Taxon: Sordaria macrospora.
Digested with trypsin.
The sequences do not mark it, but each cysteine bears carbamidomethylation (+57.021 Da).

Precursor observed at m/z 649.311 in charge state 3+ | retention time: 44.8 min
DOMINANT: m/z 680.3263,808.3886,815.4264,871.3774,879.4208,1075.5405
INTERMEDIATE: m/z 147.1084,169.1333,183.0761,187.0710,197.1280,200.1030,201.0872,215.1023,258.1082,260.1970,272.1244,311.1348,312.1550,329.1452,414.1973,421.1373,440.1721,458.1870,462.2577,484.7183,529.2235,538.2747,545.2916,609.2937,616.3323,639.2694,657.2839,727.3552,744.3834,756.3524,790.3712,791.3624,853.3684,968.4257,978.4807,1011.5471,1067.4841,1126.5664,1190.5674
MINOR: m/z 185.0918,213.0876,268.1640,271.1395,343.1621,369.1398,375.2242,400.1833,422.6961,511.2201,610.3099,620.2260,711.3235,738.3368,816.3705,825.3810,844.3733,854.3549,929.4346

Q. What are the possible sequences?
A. AGEAEAQVDPVAQAM(ox)SDIK (near certain)

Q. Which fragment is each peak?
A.
y2	260.20
y3	375.22
y4	462.26
y5	609.29
y6	680.33
y7	808.39
y8	879.42
y9	978.48
y10	1075.54
y10++	538.27
y11	1190.57
b3	258.11
b4	329.15
b5	458.19
b6	529.22
b7	657.28
b8	756.35
b9	871.38
b10	968.43
b11	1067.48
y5-CH4SO	545.29
y6-CH4SO	616.33
y7-CH4SO	744.38
y7-H2O	790.37
y7-NH3	791.36
y8-CH4SO	815.43
y10-CH4SO	1011.55
y11-CH4SO	1126.57
y18-NH3++	929.43
b4-H2O	311.13
b5-H2O	440.17
b6-H2O	511.22
b7-H2O	639.27
b8-H2O	738.34
b9-H2O	853.37
b9-NH3	854.35
internal PV-CO	169.13
internal EA-H2O	183.08
internal DP-CO	185.09
internal GE	187.07
internal PV	197.13
internal AQ	200.10
internal EA	201.09
internal DP	213.09
internal VD	215.10
internal PVA	268.16
internal AQA	271.14
internal AEA	272.12
internal VDP	312.16
internal QVD	343.16
internal AEAQ	400.18
internal AQVD	414.20
internal AM(ox)SD	421.14

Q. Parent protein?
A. PCI domain-containing protein (SMACR_03664, A0A8S9A1V5), residues 49 to 67.